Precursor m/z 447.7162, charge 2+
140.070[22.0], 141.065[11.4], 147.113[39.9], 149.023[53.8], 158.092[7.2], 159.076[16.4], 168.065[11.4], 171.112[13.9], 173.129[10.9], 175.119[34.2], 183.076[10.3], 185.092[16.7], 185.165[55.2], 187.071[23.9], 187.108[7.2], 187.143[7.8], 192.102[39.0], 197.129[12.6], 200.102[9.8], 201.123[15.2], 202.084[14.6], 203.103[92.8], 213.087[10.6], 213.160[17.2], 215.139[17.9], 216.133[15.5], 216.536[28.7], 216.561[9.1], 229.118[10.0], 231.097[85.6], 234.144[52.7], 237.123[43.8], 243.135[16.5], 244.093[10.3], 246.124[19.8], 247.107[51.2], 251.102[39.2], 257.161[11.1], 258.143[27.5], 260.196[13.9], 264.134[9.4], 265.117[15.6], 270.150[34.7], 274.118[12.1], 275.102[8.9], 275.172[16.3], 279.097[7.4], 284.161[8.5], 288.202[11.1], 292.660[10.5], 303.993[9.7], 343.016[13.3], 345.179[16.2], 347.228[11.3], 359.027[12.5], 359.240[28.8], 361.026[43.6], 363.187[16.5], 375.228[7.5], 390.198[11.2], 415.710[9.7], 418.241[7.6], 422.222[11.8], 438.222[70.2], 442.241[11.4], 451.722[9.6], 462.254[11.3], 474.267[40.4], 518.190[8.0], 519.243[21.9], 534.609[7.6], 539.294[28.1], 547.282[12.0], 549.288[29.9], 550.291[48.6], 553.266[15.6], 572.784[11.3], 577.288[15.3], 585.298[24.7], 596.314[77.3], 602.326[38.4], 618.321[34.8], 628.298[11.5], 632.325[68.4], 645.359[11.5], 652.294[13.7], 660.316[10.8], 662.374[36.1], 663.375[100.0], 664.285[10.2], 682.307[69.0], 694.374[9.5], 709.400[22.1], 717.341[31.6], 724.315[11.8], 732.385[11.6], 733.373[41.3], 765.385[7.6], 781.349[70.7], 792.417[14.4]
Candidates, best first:
  LGM(+15.99)DDLSK	90%
Modified residues: oxidation on M3
Molecular formula: C36H63N9O15S
Precursor error: +1.6 ppm
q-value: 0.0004
Order taken from the database: L1-G2
Fragment ions: 147.113: y_1 +K; 234.144: y_2 +S; 347.228: y_3 +L; 462.254: y_4 +D; 577.288: y_5 +D; 724.315: y_6 +M(+15.99); 171.112: b_2 +LG; 216.133: y_2-H2O; 660.316: y_6-CH4SO; 717.341: y_7-CH4SO
Apparently also in the isolation window: QYQDAIR [z=2] - 175.119: y_1; 288.202: y_2; 359.240: y_3; 474.267: y_4; 602.326: y_5; 765.385: y_6

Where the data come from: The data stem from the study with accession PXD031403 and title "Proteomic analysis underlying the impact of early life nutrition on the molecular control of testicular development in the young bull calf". The sample was obtained from Bos taurus. Sample conditions: material: testes parenchyma. The protease used was trypsin. Data were collected with HCD fragmentation on Q Exactive.